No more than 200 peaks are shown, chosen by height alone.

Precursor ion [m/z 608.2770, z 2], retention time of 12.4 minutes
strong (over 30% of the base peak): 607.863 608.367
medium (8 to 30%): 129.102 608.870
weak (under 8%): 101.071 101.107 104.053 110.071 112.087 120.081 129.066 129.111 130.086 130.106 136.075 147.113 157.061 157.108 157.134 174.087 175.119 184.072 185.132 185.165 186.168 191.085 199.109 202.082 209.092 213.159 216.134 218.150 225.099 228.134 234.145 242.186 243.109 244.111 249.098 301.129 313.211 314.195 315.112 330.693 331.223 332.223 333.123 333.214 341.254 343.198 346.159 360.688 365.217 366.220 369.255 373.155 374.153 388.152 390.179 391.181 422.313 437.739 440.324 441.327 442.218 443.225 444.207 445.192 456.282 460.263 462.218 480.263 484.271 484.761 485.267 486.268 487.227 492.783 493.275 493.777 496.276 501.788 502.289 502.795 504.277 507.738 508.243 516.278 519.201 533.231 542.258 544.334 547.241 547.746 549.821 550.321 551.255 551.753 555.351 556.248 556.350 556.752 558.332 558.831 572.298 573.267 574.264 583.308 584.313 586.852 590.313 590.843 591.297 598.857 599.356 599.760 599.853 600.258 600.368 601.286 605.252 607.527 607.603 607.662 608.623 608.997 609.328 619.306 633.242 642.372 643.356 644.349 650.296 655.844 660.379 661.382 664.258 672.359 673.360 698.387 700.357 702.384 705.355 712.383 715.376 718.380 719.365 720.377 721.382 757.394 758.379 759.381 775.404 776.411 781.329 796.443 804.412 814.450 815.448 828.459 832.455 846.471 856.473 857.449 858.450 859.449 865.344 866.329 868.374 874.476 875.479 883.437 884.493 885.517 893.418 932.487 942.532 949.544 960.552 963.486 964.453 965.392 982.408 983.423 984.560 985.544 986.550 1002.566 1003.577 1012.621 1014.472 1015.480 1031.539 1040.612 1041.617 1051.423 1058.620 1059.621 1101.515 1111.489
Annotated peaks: y_1 at 147.113, y_2 at 234.145, y_3 at 333.214, y_4 at 496.276, y_5 at 583.308, y_6^2+ at 360.688, y_7 at 883.437, y_7^2+ at 442.218, y_8 at 1014.472, y_8^2+ at 507.738, y_9 at 1101.515, y_9^2+ at 551.255, b_2 at 202.082, b_3 at 333.123, b_5 at 633.242, b_8 at 982.408, y_1-H2O at 129.102, y_1-NH3 at 130.086, y_2-H2O at 216.134, b_2-H2O at 184.072, b_3-H2O at 315.112, b_8-NH3 at 965.392, b_9-H2O at 1051.423, a_2 at 174.087, a_5 at 605.252, precursor-NH3^2+ at 599.760, int. HSYV at 487.227, int. SMYH at 519.201, immonium K at 101.107, immonium M at 104.053, immonium H at 110.071, immonium Y at 136.075, y_1-H2O 13C at 130.106, y_8^2+ 13C at 508.243, y_9^2+ 13C at 551.753, y_5 13C at 584.313, precursor-NH3^2+ 13C at 600.258, y_8 13C at 1015.480
Interpretation: NSMYHSYVSK (firm)
Molecular formula: C53H78N14O17S; Calculated monoisotopic mass: 1214.5390 Da; Precursor mass error: +0.4 ppm; Matched intensity: 14%; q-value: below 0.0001; Observed mass: 1214.539 Da
Apparently also in the isolation window: VIKVDSIERR [z=2] - y_1 at 175.119, b_2 at 213.159, y_2 at 331.223, b_3 at 341.254, b_4 at 440.324, y_3 at 460.263, b_5 at 555.351, y_5 at 660.379, y_6 at 775.404, y_7 at 874.476, y_8 at 1002.566, b_9 at 1040.612

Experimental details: This sample is of Akkermansia muciniphila ATCC BAA-835 origin. Sample details: strain: MucT (ATCC BAA-835); material: cells; medium: basal medium; treatment: vehicle control; time: 21 h. Proteolysis: trypsin. Fragmentation by HCD; spectra measured on Orbitrap Exploris 480.